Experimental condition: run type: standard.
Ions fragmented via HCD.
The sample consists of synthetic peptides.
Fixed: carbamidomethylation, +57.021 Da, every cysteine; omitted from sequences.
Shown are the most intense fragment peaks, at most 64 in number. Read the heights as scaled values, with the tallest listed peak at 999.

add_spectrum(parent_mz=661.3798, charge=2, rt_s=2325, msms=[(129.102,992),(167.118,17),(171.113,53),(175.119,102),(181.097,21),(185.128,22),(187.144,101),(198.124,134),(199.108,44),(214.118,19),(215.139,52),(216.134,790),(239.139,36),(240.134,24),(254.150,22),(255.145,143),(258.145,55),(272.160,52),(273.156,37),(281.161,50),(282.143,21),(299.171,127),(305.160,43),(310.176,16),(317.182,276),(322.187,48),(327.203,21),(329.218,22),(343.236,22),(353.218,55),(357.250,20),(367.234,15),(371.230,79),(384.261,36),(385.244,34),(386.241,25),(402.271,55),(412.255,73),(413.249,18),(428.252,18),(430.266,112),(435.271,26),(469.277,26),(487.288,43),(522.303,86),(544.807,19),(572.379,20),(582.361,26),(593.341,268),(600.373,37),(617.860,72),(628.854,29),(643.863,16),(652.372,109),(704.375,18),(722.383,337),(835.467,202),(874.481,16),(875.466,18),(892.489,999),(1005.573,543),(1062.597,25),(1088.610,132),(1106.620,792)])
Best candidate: SKTLGLEASIFR, 0.99
Molecular formula: C59H100N16O18; Calculated mass: 1320.7402 Da; Mass error: +3.7 ppm; Intensity explained: 76%; Backbone bonds with an ion: 11 of 11; Measured neutral mass: 1320.745 Da; Order not fixed by the main ion series: none
Interpreted peaks:
m/z 171.113: internal LG
m/z 175.119: y1
m/z 187.144: internal TL-CO
m/z 198.124: b2-H2O
m/z 199.108: b2-NH3
m/z 215.139: internal TL
m/z 216.134: b2
m/z 254.150: internal TLG-H2O
m/z 272.160: internal TLG
m/z 299.171: b3-H2O
m/z 305.160: y2-NH3
m/z 317.182: b3
m/z 322.187: y2
m/z 343.236: internal KTL
m/z 385.244: internal TLGL
m/z 402.271: a4
m/z 412.255: b4-H2O
m/z 430.266: b4
m/z 435.271: y3
m/z 469.277: b5-H2O
m/z 487.288: b5
m/z 522.303: y4
m/z 544.807: y10-H2O^2
m/z 572.379: a6
m/z 582.361: b6-H2O
m/z 593.341: y5
m/z 600.373: b6
m/z 617.860: y11^2
m/z 652.372: parent-H2O^2
m/z 704.375: y6-H2O
m/z 722.383: y6
m/z 835.467: y7
m/z 874.481: y8-H2O
m/z 875.466: y8-NH3
m/z 892.489: y8
m/z 1005.573: y9
m/z 1088.610: y10-H2O
m/z 1106.620: y10